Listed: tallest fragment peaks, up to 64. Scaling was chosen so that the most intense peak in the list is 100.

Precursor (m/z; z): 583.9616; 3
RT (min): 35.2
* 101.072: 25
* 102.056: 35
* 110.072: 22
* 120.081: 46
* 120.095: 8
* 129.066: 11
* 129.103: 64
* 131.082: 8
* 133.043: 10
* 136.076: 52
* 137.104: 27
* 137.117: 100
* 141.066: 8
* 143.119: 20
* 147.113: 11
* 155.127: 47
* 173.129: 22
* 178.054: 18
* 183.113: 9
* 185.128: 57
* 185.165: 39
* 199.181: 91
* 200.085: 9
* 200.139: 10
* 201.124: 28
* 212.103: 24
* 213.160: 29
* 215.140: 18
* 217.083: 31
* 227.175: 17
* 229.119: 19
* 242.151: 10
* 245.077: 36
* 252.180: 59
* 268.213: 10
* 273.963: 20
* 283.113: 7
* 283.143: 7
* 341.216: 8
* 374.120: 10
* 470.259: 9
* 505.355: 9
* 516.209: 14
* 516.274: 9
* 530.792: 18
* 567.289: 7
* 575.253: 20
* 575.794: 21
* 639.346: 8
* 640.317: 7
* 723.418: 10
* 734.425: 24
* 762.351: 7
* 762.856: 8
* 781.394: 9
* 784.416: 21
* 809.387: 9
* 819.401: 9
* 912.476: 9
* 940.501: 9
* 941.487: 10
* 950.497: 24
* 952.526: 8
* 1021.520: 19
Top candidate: LLDEEEATDNDLR[Label:13C(6)15N(4)]AK[Label:13C(6)15N(2)] - 99%
Mods: a heavy SILAC label on R13 and a heavy SILAC label on K15 | Monoisotopic mass: 1748.8547 Da | Bond coverage: 8 of 14 | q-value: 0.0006 | Protein match: Programmed cell death 6-interacting protein (PDCD6IP, Q8WUM4) | Protein positions: 457-471 | Order taken from the database: D3-E4, E6-A7, T8-D9, N10-D11, L12-R13
Ion assignments:
* 101.072: 25 (n/a)
* 102.056: 35 (imm. E)
* 110.072: 22 (n/a)
* 120.081: 46 (n/a)
* 120.095: 8 (n/a)
* 129.066: 11 (n/a)
* 129.103: 64 (n/a)
* 131.082: 8 (n/a)
* 133.043: 10 (n/a)
* 136.076: 52 (n/a)
* 137.104: 27 (n/a)
* 137.117: 100 (y(1)-H2O+)
* 141.066: 8 (n/a)
* 143.119: 20 (n/a)
* 147.113: 11 (n/a)
* 155.127: 47 (y(1)+)
* 173.129: 22 (n/a)
* 178.054: 18 (n/a)
* 183.113: 9 (n/a)
* 185.128: 57 (n/a)
* 185.165: 39 (n/a)
* 199.181: 91 (a(2)+)
* 200.085: 9 (n/a)
* 200.139: 10 (n/a)
* 201.124: 28 (n/a)
* 212.103: 24 (n/a)
* 213.160: 29 (n/a)
* 215.140: 18 (n/a)
* 217.083: 31 (n/a)
* 227.175: 17 (b(2)+)
* 229.119: 19 (n/a)
* 242.151: 10 (n/a)
* 245.077: 36 (n/a)
* 252.180: 59 (n/a)
* 268.213: 10 (n/a)
* 273.963: 20 (n/a)
* 283.113: 7 (n/a)
* 283.143: 7 (n/a)
* 341.216: 8 (n/a)
* 374.120: 10 (int(DEE))
* 470.259: 9 (n/a)
* 505.355: 9 (y(4)+)
* 516.209: 14 (n/a)
* 516.274: 9 (n/a)
* 530.792: 18 (n/a)
* 567.289: 7 (y(10)-NH3++)
* 575.253: 20 (n/a)
* 575.794: 21 (y(10)++)
* 639.346: 8 (n/a)
* 640.317: 7 (y(11)++)
* 723.418: 10 (n/a)
* 734.425: 24 (y(6)+)
* 762.351: 7 (y(13)++)
* 762.856: 8 (b(13)++)
* 781.394: 9 (n/a)
* 784.416: 21 (n/a)
* 809.387: 9 (n/a)
* 819.401: 9 (n/a)
* 912.476: 9 (n/a)
* 940.501: 9 (n/a)
* 941.487: 10 (n/a)
* 950.497: 24 (y(8)+)
* 952.526: 8 (n/a)
* 1021.520: 19 (n/a)

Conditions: Recorded for this sample: organism: Homo sapiens; hepatitis C virus; strain: Huh7.5; material: cell lysate streptavidin pull-down; extract: biotinylated proteins, streptavidin enrichment, in-gel trypsin digest. Proteins were cut into peptides with trypsin. The spectra come from Q Exactive, and fragmentation was by HCD.